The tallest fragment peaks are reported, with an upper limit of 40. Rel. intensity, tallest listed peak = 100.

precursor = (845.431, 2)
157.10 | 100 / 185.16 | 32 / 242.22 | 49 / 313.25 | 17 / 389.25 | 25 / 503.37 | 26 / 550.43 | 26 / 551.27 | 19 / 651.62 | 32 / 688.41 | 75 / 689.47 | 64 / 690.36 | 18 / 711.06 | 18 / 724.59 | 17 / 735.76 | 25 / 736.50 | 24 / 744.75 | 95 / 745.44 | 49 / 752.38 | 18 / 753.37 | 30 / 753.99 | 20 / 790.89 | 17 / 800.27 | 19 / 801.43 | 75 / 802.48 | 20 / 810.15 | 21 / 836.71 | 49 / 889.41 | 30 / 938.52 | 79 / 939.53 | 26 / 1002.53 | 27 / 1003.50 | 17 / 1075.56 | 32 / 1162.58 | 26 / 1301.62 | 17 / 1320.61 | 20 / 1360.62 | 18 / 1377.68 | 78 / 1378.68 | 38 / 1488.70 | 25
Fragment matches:
242.22 → y2 +SK(+8.01)
389.25 → y3 +F
503.37 → y4 +N
688.41 → y6 +GQ
801.43 → y7 +L
938.52 → y8 +H
1075.56 → y9 +H
1162.58 → y10 +S
1320.61 → y12 +GT
1377.68 → y13 +G
753.37 → y14(2+) +Q
810.15 → y15(2+) +I
185.16 → b2 +AI
313.25 → b3 +Q
752.38 → b8
889.41 → b9 +H
1002.53 → b10 +L
1301.62 → b13 +GQN
651.62 → b13(2+)
1360.62 → y13-17
1488.70 → y14-17
157.10 → a2
836.71 → p-18(2+)
802.48 → y7 13C
939.53 → y8 13C
1003.50 → b10 13C
1378.68 → y13 13C
Best hit: AIQGGTSHHLGQNFSK(+8.01)
Reliability: 0.99
Could also be: none
Mods: a heavy SILAC label on K16; Molecular formula: C66[13C]6H112N22[15N]2O23; Theoretical neutral mass: 1688.8474 Da; Organism: Homo sapiens; Measured neutral mass: 1688.847 Da

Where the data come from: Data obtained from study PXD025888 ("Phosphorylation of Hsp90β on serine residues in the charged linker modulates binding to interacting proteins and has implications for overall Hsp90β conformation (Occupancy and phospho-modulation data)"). Taxonomy: Homo sapiens. Data were collected on Orbitrap Fusion. Fragment masses are of low resolution, good to about 0.5 m/z.